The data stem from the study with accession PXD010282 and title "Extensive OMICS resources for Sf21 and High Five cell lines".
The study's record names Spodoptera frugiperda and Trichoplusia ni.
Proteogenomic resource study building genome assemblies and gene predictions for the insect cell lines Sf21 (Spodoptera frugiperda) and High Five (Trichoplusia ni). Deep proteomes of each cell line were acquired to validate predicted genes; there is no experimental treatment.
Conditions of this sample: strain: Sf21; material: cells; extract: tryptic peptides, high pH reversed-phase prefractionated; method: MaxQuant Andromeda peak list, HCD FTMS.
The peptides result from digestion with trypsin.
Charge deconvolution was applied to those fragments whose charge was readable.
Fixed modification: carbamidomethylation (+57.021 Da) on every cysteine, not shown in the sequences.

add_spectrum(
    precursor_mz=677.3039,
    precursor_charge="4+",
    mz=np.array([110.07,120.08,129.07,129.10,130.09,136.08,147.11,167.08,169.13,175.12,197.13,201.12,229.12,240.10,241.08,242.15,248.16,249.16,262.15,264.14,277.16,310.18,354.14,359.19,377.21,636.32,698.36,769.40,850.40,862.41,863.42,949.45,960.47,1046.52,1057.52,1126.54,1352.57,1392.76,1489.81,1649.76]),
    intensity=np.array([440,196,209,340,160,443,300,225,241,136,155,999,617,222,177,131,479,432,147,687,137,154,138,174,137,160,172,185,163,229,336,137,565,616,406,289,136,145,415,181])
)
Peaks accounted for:
y(1) +K	147.11
y(2) +T	248.16
y(3) +E	377.21
y(7)	850.40
y(9) +PV	1046.52
y(14)	1649.76
b(2) +VE	229.12
y(1)-18	129.10
y(1)-17	130.09
y(3)-18	359.19
a(2)	201.12
immonium H	110.07
Rank 1: VEEQNAEEQHAEEHPVQDMVETK
Confidence in the match: 0.90
Explained intensity: 40% | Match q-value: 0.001